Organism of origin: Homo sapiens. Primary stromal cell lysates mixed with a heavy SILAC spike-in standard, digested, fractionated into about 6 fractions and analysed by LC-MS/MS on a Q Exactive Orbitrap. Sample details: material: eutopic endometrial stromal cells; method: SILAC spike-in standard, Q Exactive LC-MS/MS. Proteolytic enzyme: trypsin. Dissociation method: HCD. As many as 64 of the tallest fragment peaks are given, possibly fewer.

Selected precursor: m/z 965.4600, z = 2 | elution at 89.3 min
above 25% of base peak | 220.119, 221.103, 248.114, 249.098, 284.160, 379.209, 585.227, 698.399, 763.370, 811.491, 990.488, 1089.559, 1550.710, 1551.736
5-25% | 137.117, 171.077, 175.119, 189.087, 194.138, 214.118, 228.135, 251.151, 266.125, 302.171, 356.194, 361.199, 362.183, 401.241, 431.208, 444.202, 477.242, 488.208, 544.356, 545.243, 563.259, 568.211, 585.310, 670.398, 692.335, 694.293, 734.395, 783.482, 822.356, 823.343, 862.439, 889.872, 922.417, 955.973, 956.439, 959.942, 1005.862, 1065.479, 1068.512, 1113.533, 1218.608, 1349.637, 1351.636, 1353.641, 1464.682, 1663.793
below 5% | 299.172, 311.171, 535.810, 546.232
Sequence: QHLSNMEVQVASQSSQR via the M+1 peak - fairly high
Matched intensity: 55%
Bonds covered: 11 of 16
From protein: Nucleoprotein TPR (TPR, P12270)
Organism: Homo sapiens
Observed mass: 1928.905 Da (M+1 peak)
Fragment ions: 249.10 -> b2-NH3, 248.11 -> b2-H2O, 990.49 -> y9, 763.37 -> y7, 1089.56 -> y10, 1550.71 -> y14, 379.21 -> b3, 1663.79 -> y15, 362.18 -> b3-NH3, 266.13 -> b2, 1218.61 -> y11, 1349.64 -> y12, 175.12 -> y1, 692.34 -> y6, 862.44 -> y8, 563.26 -> b5-NH3, 228.14 -> internal-VQ, 922.42 -> b8-NH3, 361.20 -> b3-H2O, 823.34 -> b7-NH3, 955.97 -> parent-H2O 2+, 694.29 -> b6-NH3, 822.36 -> b7-H2O, 477.24 -> y4, 251.15 -> internal-HL, 956.44 -> parent-NH3 2+, 299.17 -> internal-QVA